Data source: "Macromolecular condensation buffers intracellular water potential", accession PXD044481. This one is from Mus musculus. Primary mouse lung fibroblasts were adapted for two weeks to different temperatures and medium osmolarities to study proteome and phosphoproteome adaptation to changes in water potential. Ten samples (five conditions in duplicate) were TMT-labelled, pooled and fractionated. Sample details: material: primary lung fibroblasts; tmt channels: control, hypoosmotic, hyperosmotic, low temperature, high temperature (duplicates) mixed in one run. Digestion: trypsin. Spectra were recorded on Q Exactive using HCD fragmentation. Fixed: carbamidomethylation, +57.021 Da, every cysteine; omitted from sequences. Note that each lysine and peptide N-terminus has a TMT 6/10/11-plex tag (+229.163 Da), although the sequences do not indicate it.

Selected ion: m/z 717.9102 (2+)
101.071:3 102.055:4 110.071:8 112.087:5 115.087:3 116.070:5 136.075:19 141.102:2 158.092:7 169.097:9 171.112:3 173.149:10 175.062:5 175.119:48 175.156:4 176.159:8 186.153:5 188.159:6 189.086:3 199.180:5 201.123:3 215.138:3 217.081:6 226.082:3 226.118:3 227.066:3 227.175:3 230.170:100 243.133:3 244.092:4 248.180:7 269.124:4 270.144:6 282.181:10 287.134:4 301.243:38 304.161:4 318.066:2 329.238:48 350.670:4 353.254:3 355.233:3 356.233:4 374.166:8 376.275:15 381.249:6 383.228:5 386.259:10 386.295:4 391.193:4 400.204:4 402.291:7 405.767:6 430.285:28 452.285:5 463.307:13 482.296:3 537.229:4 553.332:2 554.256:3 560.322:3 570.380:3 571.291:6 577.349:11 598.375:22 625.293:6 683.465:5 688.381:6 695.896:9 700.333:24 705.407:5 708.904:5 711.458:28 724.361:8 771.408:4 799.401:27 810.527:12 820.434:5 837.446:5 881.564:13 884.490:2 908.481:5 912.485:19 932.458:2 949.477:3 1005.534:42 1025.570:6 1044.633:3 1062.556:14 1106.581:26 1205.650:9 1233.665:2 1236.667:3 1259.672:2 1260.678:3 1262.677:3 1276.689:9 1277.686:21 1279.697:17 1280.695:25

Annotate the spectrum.
175.119 is y1 +R, 304.161 is y2 +E, 391.193 is y3 +S, 554.256 is y4 +Y, 625.293 is y5 +A, 724.361 is y6 +V, 837.446 is y7 +I, 908.481 is y8 +A, 1005.534 is y9 +P, 1106.581 is y10 +T, 329.238 is b1 +V, 430.285 is b2 +T, 598.375 is b4 +PA, 711.458 is b5 +I, 810.527 is b6 +V, 881.564 is b7 +A, 1044.633 is b8 +Y, 158.092 is y1-NH3, 287.134 is y2-NH3, 374.166 is y3-NH3, 537.229 is y4-NH3, 301.243 is a1, 402.291 is a2, 570.380 is a4, 683.465 is a5, 708.904 is p-H2O++, 141.102 is int(PA-CO), 169.097 is int(PA), 171.112 is int(VA), 189.086 is int(SE-CO), 217.081 is int(SE), 270.144 is int(TPA), 282.181 is int(PAI), 355.233 is int(AIVA), 381.249 is int(PAIV), 383.228 is int(TPAI), 452.285 is int(PAIVA), 102.055 is imm E, 112.087 is imm R-NH3, 136.075 is imm Y, 230.170 is tag ion

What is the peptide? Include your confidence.
VTPAIVAYSER (prob. 0.99)

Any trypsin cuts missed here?
No missed sites.